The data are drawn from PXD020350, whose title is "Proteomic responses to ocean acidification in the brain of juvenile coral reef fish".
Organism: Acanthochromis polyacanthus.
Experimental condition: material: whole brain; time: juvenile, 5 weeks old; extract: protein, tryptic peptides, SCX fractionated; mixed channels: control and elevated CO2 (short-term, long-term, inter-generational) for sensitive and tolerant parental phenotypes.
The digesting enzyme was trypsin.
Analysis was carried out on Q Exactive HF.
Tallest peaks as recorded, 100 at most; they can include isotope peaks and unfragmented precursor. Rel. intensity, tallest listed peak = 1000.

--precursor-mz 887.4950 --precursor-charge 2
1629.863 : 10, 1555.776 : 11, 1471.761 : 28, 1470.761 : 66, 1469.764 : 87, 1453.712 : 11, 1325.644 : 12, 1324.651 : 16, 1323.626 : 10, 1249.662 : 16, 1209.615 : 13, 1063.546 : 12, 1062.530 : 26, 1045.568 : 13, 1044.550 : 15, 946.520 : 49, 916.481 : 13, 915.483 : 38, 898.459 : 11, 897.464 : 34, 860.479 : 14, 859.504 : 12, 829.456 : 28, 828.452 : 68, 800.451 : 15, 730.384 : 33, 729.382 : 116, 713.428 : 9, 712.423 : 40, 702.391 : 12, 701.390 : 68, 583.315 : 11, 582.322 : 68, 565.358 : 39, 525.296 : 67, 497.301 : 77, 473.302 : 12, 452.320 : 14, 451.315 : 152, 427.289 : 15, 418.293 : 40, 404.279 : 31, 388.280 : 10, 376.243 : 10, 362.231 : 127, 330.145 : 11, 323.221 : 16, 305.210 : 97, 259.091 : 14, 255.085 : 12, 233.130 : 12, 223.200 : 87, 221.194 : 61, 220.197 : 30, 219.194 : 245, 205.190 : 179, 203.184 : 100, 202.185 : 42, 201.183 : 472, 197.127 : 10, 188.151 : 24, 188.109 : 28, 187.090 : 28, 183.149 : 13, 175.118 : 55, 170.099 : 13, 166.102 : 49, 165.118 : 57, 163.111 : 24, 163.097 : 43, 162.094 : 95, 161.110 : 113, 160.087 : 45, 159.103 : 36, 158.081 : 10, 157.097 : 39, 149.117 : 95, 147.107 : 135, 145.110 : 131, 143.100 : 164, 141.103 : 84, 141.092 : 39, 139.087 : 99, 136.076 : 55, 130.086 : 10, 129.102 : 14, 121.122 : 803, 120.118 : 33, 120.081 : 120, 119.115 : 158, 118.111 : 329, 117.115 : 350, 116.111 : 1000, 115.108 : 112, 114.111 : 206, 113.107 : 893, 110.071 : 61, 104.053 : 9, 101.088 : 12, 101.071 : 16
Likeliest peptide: (+304.21)-GYGFVSFFNK(+304.21)
P(correct): 99%
Close rivals: -
Formula: C72[13C]14H124N18[15N]2O20; Calculated mass: 1772.9711 Da; Mass error: +2.4 ppm; Share of listed intensity explained: 60%; Bonds covered: 9 of 9; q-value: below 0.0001; Precursor neutral mass: 1772.975 Da; Residues whose order the peaks leave open: none
Fragment assignments: reporter ion = 116.11, reporter ion = 113.11, reporter ion = 121.12, reporter ion = 117.12, reporter ion = 118.11, reporter ion = 114.11, reporter ion = 119.12, y1 = 451.32, b1 = 362.23, b4 = 729.38, reporter ion = 115.11, tag ion = 305.21, a2 = 497.30, b3 = 582.32, b5 = 828.45, a4 = 701.39, b2 = 525.30, imm. Y = 136.08, y5 = 946.52, y3 = 712.42, y2 = 565.36, b6 = 915.48, b6-H2O = 897.46, reporter ion = 120.12, b4 iso1 = 730.38, b5 iso1 = 829.46, a5 = 800.45, b7-H2O = 1044.55, y1 iso1 = 452.32, b6 iso1 = 916.48, b8 = 1209.62, a4 iso1 = 702.39, b6-H2O iso1 = 898.46, y3 iso1 = 713.43